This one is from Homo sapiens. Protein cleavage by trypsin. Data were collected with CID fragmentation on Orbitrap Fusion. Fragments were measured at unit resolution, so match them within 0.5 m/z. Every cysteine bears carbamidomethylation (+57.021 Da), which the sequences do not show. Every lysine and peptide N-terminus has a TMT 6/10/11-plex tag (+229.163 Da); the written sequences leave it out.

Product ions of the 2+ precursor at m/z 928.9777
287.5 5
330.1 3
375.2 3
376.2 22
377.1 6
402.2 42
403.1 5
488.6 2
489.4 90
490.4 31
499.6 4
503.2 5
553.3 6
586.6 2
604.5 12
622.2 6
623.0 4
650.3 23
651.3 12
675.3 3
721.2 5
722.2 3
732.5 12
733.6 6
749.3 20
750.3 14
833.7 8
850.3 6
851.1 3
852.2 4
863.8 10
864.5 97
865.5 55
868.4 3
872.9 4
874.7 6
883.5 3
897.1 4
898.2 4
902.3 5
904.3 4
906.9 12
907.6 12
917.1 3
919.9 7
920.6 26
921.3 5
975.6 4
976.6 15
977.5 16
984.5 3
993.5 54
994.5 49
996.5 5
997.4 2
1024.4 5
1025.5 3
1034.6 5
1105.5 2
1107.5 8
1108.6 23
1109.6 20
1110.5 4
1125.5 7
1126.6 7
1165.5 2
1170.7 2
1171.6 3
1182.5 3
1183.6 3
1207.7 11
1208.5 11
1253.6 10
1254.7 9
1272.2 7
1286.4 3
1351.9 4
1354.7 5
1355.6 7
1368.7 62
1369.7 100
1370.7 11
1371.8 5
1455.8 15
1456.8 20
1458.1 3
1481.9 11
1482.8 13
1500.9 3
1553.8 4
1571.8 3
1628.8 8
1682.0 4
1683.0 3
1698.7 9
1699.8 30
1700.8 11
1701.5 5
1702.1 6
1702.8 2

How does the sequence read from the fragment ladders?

With m/z 928.9777 and charge 2+, the precursor has a neutral mass of 1855.941 Da.

y series, read from the C-terminus, starting from water plus a proton (19.018):
y1 376.2: +357.2 = K(+229.16)
y2 489.4: +113.2 = L/I
y? 675.3: +185.9 = a gap that could be W, or A + D, or E + G, or S + V
y? 732.5: +57.2 = G
y? 993.5: +261.0 = a gap that could be C(+57.02) + T, or F + N, or M(+15.99) + N
y? 1108.6: +115.1 = D
y? 1207.7: +99.1 = V
y? 1354.7: +147.0 = F
y? 1455.8: +101.1 = T
Difference between MH+ and the last y ion: 401.1 = a gap that could be A + T, or D + G, after taking off the terminal +229.16

b series, N-terminal end first, starting from the mass of a proton (1.007):
b2 402.2: +401.2 = a gap that could be A + T, or D + G, after taking off the terminal +229.16
b3 503.2: +101.0 = T
b4 650.3: +147.1 = F
b6 864.5: +214.2 = a gap that could be D + V, or L/I + T
b7 1024.4: +159.9 = C(+57.02)
b8 1125.5: +101.1 = T
b9 1182.5: +57.0 = G
b10 1253.6: +71.1 = A
b11 1368.7: +115.1 = D
Going from the last b ion to the whole peptide (MH+ minus water): 470.2 = a gap that could be K(+229.16) + L/I

So far the sequence reads <401.2>TFVDCTGADLK, with masses in place of the unread parts. L stands for leucine or isoleucine, which have the same mass.

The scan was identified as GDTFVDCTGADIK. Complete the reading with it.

- [TMT6plex]-GD: calculated 401.211, observed 401.2
The whole peptide comes to 1855.939 Da, against 1855.941 measured.

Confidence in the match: 0.99
Interpreted peaks: 376.2: y1+, 377.1: y1+ 13C, 402.2: b2+, 403.1: b2+ 13C, 489.4: y2+, 490.4: y2+ 13C, 503.2: b3+, 604.5: y3+ or y9++, 650.3: b4+, 651.3: b4+ 13C, 675.3: y4+, 732.5: y5+, 733.6: y5+ 13C, 864.5: b6+, 865.5: b6+ 13C, 975.6: y7-H2O+, 976.6: y7-NH3+, 993.5: y7+, 996.5: a7+, 1024.4: b7+, 1025.5: b7+ 13C, 1107.5: b8-H2O+, 1108.6: y8+, 1109.6: y8+ 13C, 1125.5: b8+, 1182.5: b9+, 1207.7: y9+, 1253.6: b10+, 1254.7: b10+ 13C, 1354.7: y10+, 1368.7: b11+, 1455.8: y11+, 1553.8: y12-NH3+